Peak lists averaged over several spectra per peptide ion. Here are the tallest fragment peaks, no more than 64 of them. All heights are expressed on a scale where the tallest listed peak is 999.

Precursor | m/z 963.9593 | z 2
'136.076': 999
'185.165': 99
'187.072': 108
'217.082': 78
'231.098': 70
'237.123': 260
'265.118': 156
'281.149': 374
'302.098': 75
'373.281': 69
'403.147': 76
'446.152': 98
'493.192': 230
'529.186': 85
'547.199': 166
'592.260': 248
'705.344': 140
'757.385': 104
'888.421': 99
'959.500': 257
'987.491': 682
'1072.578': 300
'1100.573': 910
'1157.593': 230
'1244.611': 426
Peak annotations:
- 281.149: y2
- 757.385: b7
- 888.421: b8
- 987.491: b9
- 1100.573: b10
- 1157.593: b11
- 959.500: a9
- 1072.578: a10
- 187.072: internal GE
- 217.082: internal DT
- 231.098: internal ET
- 237.123: internal TY-CO
- 265.118: internal TY
- 302.098: internal GED
- 403.147: internal GEDT
- 136.076: Imm-Y
Peptide: RLAETGEMVIGSGEDTYV - probable, 90%
PTMs: none; Molecular formula: C81H131N21O31S; Taxon: Escherichia coli

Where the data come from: The material is from Escherichia coli. Spectra were acquired by HCD fragmentation.